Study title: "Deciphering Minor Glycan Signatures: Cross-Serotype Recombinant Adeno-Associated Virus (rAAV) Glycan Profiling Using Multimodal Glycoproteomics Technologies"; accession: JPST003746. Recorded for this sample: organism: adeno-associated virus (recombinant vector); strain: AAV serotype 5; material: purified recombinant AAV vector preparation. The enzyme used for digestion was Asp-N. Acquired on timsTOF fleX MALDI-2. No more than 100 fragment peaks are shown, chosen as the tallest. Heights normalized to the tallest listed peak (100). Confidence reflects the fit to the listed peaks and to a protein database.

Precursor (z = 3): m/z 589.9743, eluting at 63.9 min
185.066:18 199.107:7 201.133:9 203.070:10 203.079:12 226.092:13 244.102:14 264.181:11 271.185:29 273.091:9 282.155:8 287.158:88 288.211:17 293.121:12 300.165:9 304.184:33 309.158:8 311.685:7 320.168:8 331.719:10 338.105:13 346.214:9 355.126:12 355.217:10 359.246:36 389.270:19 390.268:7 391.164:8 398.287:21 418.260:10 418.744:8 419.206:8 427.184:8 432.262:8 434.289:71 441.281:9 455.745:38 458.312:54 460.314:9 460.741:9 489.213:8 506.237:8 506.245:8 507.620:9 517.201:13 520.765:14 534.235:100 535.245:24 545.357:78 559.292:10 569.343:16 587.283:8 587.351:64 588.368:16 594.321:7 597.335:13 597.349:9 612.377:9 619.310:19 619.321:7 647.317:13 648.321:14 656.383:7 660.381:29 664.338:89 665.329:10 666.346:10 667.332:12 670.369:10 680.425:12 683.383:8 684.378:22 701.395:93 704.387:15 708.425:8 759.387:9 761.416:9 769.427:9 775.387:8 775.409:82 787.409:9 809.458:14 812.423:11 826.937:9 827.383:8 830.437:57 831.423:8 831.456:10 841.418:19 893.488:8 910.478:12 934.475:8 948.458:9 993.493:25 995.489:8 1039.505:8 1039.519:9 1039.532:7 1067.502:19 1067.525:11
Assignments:
359.246,y3
458.312,y4
587.351,y5
701.395,y6
830.437,y7
993.493,y8
769.427,y12^2+
826.937,y13^2+
534.235,b4
647.317,b5
775.409,b6
1067.525,b8
441.281,y4-NH3
569.343,y5-H2O
683.383,y6-H2O
684.378,y6-NH3
812.423,y7-H2O
517.201,b4-NH3
460.741,b7-H2O^2+
506.237,a4
619.321,a5
1039.519,a8
398.287,RLK internal
419.206,DFR internal
545.357,FRLK internal
Likeliest peptide: DDFRLKYENEVALR
Confidence: 0.99
Modified residues: none
Chemical formula: C78H122N22O25
Monoisotopic mass: 1766.8951 Da
Mass error: +3.3 ppm
Intensity explained: 41%
Order not fixed by the main ion series: F3-R4, A12-R14